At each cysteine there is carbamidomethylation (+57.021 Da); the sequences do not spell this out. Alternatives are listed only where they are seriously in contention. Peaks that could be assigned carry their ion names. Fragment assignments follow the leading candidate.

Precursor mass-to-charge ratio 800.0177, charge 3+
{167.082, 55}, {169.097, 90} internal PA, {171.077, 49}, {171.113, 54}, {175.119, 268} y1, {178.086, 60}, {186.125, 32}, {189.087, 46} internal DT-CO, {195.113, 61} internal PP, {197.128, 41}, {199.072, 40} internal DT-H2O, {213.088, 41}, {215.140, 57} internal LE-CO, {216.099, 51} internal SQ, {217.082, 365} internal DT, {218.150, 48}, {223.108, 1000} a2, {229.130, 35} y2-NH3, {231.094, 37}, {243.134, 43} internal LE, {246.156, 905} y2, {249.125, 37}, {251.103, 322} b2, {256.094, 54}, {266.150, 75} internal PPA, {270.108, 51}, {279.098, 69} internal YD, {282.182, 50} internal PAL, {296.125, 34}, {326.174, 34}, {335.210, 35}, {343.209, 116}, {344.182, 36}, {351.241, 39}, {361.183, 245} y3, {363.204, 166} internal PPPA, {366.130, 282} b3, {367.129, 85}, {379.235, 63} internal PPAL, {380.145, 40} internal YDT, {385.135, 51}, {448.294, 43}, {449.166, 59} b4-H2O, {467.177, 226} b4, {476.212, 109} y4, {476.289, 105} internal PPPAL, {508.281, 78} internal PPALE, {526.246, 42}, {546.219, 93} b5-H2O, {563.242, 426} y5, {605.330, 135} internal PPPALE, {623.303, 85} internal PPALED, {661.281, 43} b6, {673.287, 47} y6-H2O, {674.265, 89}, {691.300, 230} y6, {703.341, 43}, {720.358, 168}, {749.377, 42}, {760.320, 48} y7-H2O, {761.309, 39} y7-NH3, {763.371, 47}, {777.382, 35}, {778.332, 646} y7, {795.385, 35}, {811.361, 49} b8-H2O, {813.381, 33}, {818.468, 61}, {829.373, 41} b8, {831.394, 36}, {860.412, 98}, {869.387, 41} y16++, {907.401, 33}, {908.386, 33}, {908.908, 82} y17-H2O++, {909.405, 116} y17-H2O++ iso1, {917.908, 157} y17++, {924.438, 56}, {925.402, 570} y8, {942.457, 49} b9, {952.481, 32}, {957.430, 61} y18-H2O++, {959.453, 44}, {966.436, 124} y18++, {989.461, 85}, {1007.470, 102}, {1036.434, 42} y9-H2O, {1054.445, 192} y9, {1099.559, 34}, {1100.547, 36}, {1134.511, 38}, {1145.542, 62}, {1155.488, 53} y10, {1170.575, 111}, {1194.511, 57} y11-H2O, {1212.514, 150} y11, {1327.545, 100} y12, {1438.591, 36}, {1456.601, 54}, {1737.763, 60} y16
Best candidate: SYDTPPPALEDGTEFSQSDDAR
How sure: 99%
Calculated mass: 2397.0244 Da
Explained intensity: 77%
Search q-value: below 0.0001

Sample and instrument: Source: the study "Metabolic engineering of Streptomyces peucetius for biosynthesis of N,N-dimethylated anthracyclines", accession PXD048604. The material is from Streptomyces peucetius subsp. caesius. Proteolysis was carried out with trypsin. Fragmentation by HCD; spectra measured on Q Exactive HF.